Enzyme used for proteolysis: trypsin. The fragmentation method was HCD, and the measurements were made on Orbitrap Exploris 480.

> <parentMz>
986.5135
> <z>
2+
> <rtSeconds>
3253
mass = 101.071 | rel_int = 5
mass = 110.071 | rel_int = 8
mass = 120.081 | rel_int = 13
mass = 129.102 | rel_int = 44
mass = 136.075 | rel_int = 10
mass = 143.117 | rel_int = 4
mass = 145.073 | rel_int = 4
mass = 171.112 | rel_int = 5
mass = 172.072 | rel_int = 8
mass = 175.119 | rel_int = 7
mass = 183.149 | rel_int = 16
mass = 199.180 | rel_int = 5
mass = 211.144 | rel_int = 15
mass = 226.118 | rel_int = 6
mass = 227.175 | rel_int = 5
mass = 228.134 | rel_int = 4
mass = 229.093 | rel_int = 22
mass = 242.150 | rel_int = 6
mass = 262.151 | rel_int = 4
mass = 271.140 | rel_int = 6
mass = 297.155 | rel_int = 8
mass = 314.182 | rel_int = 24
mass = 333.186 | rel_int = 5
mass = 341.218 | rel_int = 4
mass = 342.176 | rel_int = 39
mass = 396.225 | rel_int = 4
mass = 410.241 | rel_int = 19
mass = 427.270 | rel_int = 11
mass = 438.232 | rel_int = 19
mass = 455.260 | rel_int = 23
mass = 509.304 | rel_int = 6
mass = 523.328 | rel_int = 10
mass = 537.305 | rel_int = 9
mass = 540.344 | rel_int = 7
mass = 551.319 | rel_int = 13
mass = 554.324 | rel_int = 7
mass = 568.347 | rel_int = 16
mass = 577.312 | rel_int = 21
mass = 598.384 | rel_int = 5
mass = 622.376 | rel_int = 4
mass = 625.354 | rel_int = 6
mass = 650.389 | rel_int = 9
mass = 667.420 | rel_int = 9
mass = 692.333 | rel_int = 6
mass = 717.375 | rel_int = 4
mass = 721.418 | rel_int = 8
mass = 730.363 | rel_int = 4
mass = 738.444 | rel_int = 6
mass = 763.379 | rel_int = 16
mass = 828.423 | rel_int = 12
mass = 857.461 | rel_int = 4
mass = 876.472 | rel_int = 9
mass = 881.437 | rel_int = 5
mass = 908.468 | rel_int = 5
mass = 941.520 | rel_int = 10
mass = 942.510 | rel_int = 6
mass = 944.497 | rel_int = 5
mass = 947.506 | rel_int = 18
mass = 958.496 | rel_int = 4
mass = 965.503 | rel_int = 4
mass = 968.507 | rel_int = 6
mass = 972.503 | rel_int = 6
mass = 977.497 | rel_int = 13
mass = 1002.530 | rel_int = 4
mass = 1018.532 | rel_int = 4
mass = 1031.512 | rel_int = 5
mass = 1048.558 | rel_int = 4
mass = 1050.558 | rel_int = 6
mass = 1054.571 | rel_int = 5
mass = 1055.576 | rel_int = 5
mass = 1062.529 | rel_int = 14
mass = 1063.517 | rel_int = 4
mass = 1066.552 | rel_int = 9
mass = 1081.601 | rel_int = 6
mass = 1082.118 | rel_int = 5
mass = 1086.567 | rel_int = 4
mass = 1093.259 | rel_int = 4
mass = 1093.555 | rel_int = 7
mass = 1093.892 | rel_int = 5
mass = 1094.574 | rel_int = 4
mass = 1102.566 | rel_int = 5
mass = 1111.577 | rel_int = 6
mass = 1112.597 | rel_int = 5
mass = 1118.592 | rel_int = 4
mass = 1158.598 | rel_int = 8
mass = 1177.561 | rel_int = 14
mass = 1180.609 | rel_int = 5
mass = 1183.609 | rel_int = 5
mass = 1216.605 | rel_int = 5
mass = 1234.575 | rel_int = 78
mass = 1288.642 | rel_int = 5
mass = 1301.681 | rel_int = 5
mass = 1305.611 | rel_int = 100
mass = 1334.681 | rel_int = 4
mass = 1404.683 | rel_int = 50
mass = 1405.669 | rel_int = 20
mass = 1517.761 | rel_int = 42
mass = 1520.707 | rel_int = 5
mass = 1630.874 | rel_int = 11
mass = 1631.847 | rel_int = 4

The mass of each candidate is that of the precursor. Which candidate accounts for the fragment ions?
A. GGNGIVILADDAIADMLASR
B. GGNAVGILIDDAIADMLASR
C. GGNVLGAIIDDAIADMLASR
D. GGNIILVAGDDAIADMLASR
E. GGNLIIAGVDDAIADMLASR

D = GGNIILVAGDDAIADMLASR. Count the b and y ions that match: 11 for A, 11 for B, 11 for C, 21 for D and 17 for E.

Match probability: 99%
Peaks accounted for: 1305.611 y13; 1234.575 y12; 1404.683 y14; 1517.761 y15; 342.176 b4; 314.182 a4; 455.260 b5; 229.093 b3; 577.312 y5; 438.232 b5-NH3; 947.506 y9; 763.379 y7; 568.347 b6; 1062.529 y10; 1177.561 y11; 551.319 b6-NH3; 977.497 p-H2O++; 427.270 a5; 1630.874 y16; 876.472 y8; 650.389 b7-NH3; 667.420 b7; 172.072 internal-GN; 721.418 b8-NH3; 175.119 y1; 692.333 y6; 738.444 b8; 199.180 internal-II-CO; 333.186 y3; 227.175 internal-II; 171.112 internal-VA; 228.134 internal-NI; 262.151 y2; 341.218 internal-NII; 143.117 internal-VA-CO